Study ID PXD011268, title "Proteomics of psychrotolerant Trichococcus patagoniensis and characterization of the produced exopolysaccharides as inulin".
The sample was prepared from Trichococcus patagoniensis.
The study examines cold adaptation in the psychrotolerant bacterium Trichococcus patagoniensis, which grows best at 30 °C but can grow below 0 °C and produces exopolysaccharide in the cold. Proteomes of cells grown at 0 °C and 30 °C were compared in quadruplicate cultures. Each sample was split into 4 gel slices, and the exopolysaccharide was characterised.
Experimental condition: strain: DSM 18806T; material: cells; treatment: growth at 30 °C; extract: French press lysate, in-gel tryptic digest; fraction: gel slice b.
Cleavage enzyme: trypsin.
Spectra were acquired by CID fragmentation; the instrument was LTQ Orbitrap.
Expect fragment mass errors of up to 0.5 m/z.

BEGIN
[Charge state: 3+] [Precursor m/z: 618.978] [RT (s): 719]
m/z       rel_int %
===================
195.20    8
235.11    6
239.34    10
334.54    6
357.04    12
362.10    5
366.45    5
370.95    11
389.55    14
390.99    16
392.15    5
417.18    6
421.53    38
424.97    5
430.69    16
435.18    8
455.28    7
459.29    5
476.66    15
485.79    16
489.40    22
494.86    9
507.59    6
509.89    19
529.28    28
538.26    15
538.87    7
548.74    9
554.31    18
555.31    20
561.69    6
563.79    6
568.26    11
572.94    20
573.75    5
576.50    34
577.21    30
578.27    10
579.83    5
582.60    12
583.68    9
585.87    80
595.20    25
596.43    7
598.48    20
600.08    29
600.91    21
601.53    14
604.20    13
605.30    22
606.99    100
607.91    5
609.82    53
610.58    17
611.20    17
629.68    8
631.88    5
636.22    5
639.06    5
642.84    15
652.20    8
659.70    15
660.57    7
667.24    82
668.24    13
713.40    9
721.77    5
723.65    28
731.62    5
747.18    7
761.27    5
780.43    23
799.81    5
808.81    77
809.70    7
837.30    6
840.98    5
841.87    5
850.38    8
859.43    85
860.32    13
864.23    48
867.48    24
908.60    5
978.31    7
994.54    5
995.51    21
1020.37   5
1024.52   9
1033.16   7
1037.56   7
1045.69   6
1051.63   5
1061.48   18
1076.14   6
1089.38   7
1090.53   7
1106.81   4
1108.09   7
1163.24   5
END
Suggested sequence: HTGLKGHEQSIGGGTYGR
Est. probability: 0.99
Formula: C78H123N27O26
Theoretical neutral mass: 1853.9133 Da
Intensity explained: 38%
Bonds covered: 9 of 17
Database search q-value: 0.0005
Source protein: Succinyl-diaminopimelate desuccinylase (C8U37_109141, A0A2T5IKL9)
Location: 403-420
Protein's organism: Trichococcus patagoniensis
Order taken from the database: G3-K5, H7-E8, G12-G17
Fragment matches:
* 667.24 = y7
* 780.43 = y8
* 867.48 = y9
* 995.51 = y10
* 421.53 = y12^3+
* 659.70 = y13^2+
* 808.81 = y16^2+
* 859.43 = y17^2+
* 430.69 = b8^2+
* 494.86 = b9^2+
* 538.26 = b10^2+
* 840.98 = b17^2+
* 489.40 = y10-18^2+
* 713.40 = b7-18
* 485.79 = b9-18^2+
* 529.28 = b10-18^2+
* 585.87 = b11-18^2+
* 642.84 = b13-18^2+
* 850.38 = y9-17 or y17-18^2+
* 668.24 = y7 isotope